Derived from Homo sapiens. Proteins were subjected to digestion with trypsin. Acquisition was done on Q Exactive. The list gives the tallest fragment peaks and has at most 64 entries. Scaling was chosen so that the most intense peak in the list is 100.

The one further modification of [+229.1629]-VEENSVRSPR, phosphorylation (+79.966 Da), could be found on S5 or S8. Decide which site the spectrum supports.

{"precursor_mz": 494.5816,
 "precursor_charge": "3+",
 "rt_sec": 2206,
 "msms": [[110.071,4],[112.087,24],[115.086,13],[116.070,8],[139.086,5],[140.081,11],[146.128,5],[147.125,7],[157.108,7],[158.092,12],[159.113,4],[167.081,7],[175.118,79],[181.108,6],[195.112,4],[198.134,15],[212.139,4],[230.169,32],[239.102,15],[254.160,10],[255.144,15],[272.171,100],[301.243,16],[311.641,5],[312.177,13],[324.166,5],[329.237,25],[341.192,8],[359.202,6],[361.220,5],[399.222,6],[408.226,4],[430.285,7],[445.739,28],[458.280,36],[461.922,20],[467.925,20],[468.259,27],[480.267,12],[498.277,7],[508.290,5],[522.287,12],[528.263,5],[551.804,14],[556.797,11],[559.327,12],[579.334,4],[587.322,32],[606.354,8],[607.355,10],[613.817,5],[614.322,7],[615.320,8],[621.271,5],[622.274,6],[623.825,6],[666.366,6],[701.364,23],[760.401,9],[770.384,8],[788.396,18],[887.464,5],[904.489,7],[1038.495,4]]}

The peptide is [+229.1629]-VEENSVRS[+79.9663]PR; the site is S8. The signal assigned to b7++ at 522.287, b5 at 788.396 and b6 at 887.464 is compatible with S8 and not with S5.

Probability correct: 0.98
Explained peaks:
imm(R-NH3)	112.09
y1-H2O	157.11
y1-NH3	158.09
y1	175.12
whole tag	230.17
y2-H2O	254.16
y2-NH3	255.14
y2	272.17
a1	301.24
b1	329.24
y3-H3PO4	341.19
y7-H3PO4++	399.22
a2	430.29
b2	458.28
precursor-H3PO4+++	461.92
b7++	522.29
y9-H3PO4++	528.26
b8-H3PO4++	556.80
a3	559.33
b3	587.32
b4	701.36
a5	760.40
b5-H2O	770.38
b5	788.40
b6	887.46